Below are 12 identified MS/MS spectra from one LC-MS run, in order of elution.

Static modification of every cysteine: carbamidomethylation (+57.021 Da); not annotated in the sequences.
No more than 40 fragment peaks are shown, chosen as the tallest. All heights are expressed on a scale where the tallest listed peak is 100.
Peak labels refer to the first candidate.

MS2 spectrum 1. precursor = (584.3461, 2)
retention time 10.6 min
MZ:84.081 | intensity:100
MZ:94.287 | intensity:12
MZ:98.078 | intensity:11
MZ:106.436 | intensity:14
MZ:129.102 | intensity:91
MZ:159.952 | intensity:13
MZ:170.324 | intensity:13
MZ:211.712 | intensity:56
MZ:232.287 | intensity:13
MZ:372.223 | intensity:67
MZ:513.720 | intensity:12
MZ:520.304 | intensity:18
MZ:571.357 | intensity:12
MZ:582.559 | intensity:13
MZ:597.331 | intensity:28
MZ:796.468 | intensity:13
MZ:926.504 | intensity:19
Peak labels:
* 372.223 = y3 +PQK
* 597.331 = y5 +PQ
* 926.504 = y8 +NSK
* 520.304 = y9++ +L
* 571.357 = b5
* 796.468 = b7 +PQ
* 129.102 = y1-H2O
* 84.081 = immonium K-NH3
Proposed sequence: KLNSKPQPQK
Estimated confidence: 0.90

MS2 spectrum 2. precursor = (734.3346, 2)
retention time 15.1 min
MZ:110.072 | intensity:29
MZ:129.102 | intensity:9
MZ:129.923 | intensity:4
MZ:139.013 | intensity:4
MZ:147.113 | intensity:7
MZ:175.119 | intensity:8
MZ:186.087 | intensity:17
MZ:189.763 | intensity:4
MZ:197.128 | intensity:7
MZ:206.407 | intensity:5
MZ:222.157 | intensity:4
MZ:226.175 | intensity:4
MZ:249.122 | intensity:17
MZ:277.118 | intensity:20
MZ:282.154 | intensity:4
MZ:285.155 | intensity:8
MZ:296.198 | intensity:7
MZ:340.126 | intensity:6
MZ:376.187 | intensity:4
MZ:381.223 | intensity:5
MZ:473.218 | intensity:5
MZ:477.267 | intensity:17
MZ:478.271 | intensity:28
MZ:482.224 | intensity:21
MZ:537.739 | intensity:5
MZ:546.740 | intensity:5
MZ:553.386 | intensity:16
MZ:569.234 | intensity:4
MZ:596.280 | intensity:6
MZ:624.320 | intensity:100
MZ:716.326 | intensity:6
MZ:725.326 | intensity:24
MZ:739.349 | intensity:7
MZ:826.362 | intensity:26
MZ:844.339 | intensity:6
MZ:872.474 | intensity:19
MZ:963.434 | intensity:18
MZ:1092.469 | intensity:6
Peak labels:
* 175.119 = y1 +R
* 624.320 = y5
* 739.349 = y6 +D
* 963.434 = y8 +HS
* 482.224 = y8++
* 1092.469 = y9 +E
* 546.740 = y9++
* 596.280 = y10++ +V
* 277.118 = b2 +EF
* 376.187 = b3 +V
* 844.339 = b7
* 473.218 = y8-H2O++
* 537.739 = y9-H2O++
* 249.122 = a2
* 725.326 = prec-H2O++
* 340.126 = internal-HSD
* 110.072 = immonium H
Proposed sequence: EFVEHSDPNHTR
Estimated confidence: 0.99

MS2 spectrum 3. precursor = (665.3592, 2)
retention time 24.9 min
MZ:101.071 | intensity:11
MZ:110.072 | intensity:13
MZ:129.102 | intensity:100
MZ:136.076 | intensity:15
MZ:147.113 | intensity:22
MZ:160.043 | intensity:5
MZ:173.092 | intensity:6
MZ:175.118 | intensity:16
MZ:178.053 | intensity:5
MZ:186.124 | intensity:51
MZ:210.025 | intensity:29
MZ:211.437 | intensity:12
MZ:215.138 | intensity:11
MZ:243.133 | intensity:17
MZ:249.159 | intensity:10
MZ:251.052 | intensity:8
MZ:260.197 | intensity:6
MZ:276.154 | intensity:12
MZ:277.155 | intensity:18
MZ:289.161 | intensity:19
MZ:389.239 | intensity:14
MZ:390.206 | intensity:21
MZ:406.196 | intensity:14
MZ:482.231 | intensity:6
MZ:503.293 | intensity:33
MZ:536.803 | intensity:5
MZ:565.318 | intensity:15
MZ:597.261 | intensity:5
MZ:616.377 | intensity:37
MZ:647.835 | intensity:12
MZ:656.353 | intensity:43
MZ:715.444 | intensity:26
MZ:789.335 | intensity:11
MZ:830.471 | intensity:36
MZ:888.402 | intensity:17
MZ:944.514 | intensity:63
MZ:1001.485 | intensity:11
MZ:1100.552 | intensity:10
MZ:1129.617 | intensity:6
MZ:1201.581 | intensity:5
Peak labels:
* 175.118 = y1 +R
* 289.161 = y3 +GG
* 390.206 = y4 +T
* 503.293 = y5 +L
* 616.377 = y6 +I
* 715.444 = y7 +V
* 830.471 = y8 +D
* 944.514 = y9 +N
* 536.803 = y10++ +K
* 565.318 = y11++ +G
* 482.231 = b5-H2O
* 597.261 = b6-H2O
* 173.092 = a2
* 656.353 = prec-H2O++
* 186.124 = internal-GK
* 215.138 = internal-LT
Proposed sequence: EAGKNDVILTGGR
Estimated confidence: 0.99

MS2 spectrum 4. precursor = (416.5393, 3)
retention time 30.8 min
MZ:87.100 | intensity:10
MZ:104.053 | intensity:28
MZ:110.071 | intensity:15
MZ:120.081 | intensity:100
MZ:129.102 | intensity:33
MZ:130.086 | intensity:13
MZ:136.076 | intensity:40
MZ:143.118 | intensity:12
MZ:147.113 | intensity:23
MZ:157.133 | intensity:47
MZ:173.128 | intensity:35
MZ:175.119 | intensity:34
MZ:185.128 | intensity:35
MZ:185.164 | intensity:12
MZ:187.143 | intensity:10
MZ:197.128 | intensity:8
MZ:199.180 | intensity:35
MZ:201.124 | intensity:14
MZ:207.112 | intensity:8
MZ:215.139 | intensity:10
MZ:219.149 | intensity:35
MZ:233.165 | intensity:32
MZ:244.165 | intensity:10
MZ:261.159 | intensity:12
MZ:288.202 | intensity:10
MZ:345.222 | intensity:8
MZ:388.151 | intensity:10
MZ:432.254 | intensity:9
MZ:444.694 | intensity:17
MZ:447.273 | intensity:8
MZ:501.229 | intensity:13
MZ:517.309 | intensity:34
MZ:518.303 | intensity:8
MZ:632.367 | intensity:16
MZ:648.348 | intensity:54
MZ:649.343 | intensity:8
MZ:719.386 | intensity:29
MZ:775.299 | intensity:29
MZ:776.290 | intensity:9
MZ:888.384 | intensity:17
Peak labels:
* 147.113 = y1 +K
* 501.229 = y4 +HGC
* 775.299 = y6 +NC
* 388.151 = y6++
* 888.384 = y7 +I
* 444.694 = y7++
* 129.102 = y1-H2O
* 130.086 = y1-NH3
* 219.149 = a2
* 110.071 = immonium H
* 120.081 = immonium F
Proposed sequence: VFIINCHGCK
Estimated confidence: 0.90

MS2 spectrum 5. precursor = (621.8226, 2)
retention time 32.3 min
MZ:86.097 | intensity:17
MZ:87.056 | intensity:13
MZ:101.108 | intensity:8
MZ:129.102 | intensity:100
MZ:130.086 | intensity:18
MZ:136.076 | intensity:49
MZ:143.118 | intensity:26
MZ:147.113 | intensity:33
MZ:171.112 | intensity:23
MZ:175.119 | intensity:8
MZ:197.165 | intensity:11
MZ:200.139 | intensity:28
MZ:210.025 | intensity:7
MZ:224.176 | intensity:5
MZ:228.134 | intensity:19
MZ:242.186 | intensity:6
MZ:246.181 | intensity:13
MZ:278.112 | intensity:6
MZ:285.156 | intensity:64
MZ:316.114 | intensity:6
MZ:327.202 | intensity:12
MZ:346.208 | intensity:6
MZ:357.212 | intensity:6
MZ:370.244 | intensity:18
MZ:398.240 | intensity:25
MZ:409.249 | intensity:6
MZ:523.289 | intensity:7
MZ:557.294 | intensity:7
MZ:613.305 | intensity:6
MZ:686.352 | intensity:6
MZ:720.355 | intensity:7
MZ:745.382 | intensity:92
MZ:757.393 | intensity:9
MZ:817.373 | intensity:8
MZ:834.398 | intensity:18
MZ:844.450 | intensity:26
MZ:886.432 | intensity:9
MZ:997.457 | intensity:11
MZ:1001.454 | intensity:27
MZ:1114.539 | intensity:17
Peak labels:
* 147.113 = y1 +K
* 246.181 = y2 +V
* 409.249 = y3 +Y
* 523.289 = y4 +N
* 686.352 = y5 +Y
* 757.393 = y6 +A
* 886.432 = y7 +E
* 1001.454 = y8 +D
* 1114.539 = y9 +L
* 242.186 = b2 +KL
* 357.212 = b3 +D
* 557.294 = b5 +EA
* 720.355 = b6 +Y
* 834.398 = b7 +N
* 997.457 = b8 +Y
* 129.102 = y1-H2O
* 130.086 = y1-NH3
* 224.176 = b2-H2O
* 817.373 = b7-NH3
* 101.108 = a1
* 613.305 = prec-NH3++
* 316.114 = internal-DEA
* 86.097 = immonium L/I
* 87.056 = immonium N
* 136.076 = immonium Y
Proposed sequence: KLDEAYNYVK
Estimated confidence: 0.99

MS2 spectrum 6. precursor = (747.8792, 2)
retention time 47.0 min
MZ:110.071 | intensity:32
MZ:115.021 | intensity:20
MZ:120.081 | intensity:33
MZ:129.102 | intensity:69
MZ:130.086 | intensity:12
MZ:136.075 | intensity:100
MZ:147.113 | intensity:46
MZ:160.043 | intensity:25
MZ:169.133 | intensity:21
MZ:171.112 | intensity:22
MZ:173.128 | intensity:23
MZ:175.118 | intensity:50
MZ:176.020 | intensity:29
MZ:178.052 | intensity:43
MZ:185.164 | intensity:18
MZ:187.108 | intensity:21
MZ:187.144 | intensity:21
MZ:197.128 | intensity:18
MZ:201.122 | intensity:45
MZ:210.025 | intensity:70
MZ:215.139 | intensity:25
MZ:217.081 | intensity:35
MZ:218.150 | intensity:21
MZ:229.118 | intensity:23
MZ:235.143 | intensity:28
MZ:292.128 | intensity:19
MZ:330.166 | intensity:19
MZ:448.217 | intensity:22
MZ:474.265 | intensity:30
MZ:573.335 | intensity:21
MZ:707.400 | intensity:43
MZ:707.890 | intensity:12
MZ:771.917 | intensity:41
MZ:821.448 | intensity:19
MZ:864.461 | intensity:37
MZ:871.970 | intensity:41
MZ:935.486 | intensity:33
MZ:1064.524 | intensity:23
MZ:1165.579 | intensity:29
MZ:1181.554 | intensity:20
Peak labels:
* 147.113 = y1 +K
* 218.150 = y2 +A
* 474.265 = y6
* 573.335 = y7 +V
* 864.461 = y9 +YQ
* 935.486 = y10 +A
* 1064.524 = y11 +E
* 1165.579 = y12 +T
* 217.081 = b2 +TD
* 330.166 = b3 +I
* 129.102 = y1-H2O
* 130.086 = y1-NH3
* 201.122 = y2-NH3
* 448.217 = internal-YQVG
* 136.075 = immonium Y
Proposed sequence: TDITEAYQVGGAAAK
Estimated confidence: 0.99

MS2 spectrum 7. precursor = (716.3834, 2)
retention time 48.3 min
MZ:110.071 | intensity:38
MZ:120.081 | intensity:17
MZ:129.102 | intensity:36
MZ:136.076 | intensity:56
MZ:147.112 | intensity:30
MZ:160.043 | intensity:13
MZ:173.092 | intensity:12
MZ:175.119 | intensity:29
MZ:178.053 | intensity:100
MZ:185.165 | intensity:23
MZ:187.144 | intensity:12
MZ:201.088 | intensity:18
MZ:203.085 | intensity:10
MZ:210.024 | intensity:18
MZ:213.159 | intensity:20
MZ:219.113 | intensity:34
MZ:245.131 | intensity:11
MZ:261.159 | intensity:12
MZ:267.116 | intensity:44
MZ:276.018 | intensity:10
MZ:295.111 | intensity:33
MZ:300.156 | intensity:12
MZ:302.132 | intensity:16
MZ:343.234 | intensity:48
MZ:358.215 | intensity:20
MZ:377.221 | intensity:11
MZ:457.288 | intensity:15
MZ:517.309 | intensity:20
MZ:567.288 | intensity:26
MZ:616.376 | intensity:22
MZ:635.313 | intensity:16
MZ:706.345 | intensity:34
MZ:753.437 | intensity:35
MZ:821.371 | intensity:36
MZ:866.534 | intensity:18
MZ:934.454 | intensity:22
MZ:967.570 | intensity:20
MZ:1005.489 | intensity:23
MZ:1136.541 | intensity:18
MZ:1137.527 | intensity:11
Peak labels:
* 175.119 = y1 +R
* 517.309 = y5
* 616.376 = y6 +V
* 753.437 = y7 +H
* 377.221 = y7++
* 866.534 = y8 +L
* 967.570 = y9 +T
* 201.088 = b2 +AE
* 302.132 = b3 +T
* 173.092 = a2
* 110.071 = immonium H
* 136.076 = immonium Y
Proposed sequence: AETYTLHVAGLTR
Estimated confidence: 0.99

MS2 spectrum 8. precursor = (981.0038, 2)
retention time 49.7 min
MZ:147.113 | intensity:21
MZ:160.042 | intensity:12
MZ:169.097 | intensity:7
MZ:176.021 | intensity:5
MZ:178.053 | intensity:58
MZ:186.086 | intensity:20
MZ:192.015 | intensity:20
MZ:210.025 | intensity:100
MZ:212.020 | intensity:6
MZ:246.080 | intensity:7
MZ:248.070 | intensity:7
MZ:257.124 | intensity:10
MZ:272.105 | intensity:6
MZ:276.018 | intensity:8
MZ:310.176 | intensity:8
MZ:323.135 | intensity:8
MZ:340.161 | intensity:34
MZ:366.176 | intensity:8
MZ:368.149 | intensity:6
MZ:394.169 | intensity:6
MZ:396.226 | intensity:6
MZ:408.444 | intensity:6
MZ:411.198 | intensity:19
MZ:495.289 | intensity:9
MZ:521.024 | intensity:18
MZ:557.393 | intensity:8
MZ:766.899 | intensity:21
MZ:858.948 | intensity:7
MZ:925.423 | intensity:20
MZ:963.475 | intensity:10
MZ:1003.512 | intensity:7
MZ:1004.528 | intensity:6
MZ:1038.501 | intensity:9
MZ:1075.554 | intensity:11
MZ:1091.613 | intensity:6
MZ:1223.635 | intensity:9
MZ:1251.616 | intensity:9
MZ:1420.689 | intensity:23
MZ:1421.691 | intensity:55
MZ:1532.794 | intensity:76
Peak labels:
* 147.113 = y1 +K
* 310.176 = y2 +Y
* 925.423 = y7
* 1038.501 = y8 +I
* 1251.616 = y10 +NV
* 1532.794 = y13 +PAI
* 766.899 = y13++
* 186.086 = b2 +AN
* 257.124 = b3 +A
* 340.161 = b4-H2O
* 411.198 = b5-H2O
* 396.226 = internal-PAIN
* 495.289 = internal-PAINV
Proposed sequence: ANATAPAINVIENEKDYK
Estimated confidence: 0.90

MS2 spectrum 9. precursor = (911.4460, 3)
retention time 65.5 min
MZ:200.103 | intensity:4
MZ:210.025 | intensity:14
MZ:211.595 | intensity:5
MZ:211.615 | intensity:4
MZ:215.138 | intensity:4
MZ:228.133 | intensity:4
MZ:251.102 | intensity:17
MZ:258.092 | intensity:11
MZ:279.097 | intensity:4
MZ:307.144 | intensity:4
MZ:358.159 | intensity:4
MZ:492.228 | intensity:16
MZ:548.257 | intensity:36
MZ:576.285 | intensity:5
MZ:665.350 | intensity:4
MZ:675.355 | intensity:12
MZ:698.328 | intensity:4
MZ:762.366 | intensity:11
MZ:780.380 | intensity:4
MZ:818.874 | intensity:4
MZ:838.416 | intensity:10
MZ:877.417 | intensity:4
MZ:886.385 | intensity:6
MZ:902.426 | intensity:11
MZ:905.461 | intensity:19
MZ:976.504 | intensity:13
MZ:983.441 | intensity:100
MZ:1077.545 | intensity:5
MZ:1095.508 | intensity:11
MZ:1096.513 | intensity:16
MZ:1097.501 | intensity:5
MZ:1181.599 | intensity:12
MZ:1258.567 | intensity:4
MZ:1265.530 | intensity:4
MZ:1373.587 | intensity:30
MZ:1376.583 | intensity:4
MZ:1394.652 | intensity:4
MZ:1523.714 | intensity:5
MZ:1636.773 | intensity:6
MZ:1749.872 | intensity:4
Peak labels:
* 307.144 = y5++
* 886.385 = y8 +SGE
* 983.441 = y9 +P
* 492.228 = y9++
* 1096.513 = y10 +I
* 665.350 = b6
* 780.380 = b7 +D
* 976.504 = b9 +PV
* 1077.545 = b10 +T
* 1394.652 = b13 +TTD
* 1523.714 = b14 +E
* 762.366 = b14++
* 1636.773 = b15 +L
* 1749.872 = b16 +I
* 1258.567 = y23-H2O++
* 251.102 = internal-SY
* 358.159 = internal-DEL
Proposed sequence: VVSEIHDPVTTTDELIPSGETSSYR
Estimated confidence: 0.90

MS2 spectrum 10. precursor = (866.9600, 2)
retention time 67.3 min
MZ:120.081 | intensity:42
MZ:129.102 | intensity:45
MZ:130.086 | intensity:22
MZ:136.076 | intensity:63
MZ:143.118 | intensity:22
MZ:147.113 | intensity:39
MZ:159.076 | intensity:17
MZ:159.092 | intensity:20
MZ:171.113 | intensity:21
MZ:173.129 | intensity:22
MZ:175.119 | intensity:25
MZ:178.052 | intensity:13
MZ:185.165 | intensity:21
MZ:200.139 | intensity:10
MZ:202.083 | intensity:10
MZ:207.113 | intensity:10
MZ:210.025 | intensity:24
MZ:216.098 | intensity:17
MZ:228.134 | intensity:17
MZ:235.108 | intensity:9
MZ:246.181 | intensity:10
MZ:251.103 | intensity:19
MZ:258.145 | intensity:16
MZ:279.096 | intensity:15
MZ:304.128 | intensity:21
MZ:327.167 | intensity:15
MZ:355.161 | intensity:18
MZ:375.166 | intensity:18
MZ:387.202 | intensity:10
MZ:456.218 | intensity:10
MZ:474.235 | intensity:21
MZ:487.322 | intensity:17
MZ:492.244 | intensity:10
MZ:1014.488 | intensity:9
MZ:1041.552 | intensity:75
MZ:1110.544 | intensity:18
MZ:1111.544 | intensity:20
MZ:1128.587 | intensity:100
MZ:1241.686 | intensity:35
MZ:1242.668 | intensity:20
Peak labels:
* 147.113 = y1 +K
* 487.322 = y4 +LNL
* 1041.552 = y9
* 1128.587 = y10 +S
* 171.113 = b2 +VA
* 258.145 = b3 +S
* 492.244 = b5 +SF
* 129.102 = y1-H2O
* 130.086 = y1-NH3
* 327.167 = b4-H2O
* 474.235 = b5-H2O
* 143.118 = a2
* 159.076 = internal-AS
* 200.139 = internal-LN-CO
* 207.113 = internal-SF-CO
* 228.134 = internal-LN
* 235.108 = internal-SF
* 355.161 = internal-PEQ
* 120.081 = immonium F
Proposed sequence: VASSFISPEQAELNLK
Estimated confidence: 0.90

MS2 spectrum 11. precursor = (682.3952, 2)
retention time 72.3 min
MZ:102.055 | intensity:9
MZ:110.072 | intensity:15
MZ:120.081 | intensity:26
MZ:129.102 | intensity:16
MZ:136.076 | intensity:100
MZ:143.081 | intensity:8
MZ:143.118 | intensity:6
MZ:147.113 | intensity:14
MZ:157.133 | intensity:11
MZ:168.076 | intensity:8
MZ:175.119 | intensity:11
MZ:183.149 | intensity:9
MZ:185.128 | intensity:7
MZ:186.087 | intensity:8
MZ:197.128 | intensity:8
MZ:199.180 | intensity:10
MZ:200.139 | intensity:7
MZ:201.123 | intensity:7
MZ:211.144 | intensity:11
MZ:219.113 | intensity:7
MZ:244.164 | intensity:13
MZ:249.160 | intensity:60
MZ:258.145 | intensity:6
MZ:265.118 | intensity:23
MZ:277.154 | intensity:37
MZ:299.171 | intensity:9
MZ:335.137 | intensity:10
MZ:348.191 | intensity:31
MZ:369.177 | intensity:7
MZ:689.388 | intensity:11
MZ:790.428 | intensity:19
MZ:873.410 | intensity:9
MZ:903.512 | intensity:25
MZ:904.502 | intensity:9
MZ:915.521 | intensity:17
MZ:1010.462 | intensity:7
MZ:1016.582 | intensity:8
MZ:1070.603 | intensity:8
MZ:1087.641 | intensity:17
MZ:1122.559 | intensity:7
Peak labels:
* 147.113 = y1 +K
* 689.388 = y7
* 790.428 = y8 +T
* 903.512 = y9 +I
* 1087.641 = y11 +AI
* 277.154 = b2 +YI
* 348.191 = b3 +A
* 129.102 = y1-H2O
* 1070.603 = y11-NH3
* 249.160 = a2
* 157.133 = internal-IA-CO
* 185.128 = internal-IA
* 201.123 = internal-LS
* 258.145 = internal-SAV
* 136.076 = immonium Y
Proposed sequence: YIAIITGDLSAVK
Estimated confidence: 0.99

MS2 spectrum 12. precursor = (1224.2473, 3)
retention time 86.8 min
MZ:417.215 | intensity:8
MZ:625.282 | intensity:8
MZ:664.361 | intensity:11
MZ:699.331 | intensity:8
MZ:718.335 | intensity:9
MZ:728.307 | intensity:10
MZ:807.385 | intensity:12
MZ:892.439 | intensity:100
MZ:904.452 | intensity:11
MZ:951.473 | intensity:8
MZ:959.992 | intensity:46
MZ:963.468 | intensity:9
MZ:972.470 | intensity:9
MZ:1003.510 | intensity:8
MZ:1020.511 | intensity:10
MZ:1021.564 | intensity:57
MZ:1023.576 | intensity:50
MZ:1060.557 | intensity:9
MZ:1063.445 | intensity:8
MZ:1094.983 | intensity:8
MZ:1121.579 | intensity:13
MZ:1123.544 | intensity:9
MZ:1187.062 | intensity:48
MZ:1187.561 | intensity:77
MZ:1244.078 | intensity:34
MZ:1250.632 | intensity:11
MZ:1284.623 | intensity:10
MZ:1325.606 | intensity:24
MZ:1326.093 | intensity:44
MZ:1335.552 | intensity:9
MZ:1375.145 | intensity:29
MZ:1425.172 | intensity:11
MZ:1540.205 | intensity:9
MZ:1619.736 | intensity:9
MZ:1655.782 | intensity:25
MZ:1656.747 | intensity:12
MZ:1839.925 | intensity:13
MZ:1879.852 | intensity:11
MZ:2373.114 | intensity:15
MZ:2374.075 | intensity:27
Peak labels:
* 625.282 = y5
* 892.439 = y8 +PGL
* 1121.579 = y10 +TK
* 1250.632 = y11 +E
* 1655.782 = y14 +FEE
* 2373.114 = y20
* 1187.062 = y20++
* 1244.078 = y21++ +N
* 1325.606 = y22++ +Y
* 1375.145 = y23++ +V
* 417.215 = b4-H2O
* 904.452 = b9-H2O
* 1003.510 = b10-H2O
* 718.335 = internal-PSYEQL
* 1187.561 = y20++ isotope
Proposed sequence: YGITGTTEVVYNPSYEQLFEEETKPGLEGYEK
Estimated confidence: 0.90

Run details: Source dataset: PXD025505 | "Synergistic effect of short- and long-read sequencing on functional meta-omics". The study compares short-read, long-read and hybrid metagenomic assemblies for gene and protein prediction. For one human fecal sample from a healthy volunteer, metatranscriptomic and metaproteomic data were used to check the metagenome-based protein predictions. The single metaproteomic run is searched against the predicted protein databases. Conditions of this sample: organism: human gut metagenome; material: feces; clinical group: healthy; extract: protein fraction from sequential DNA/RNA/protein extraction, in-gel tryptic digest. Enzyme used for proteolysis: trypsin. MS/MS acquired on Q Exactive HF.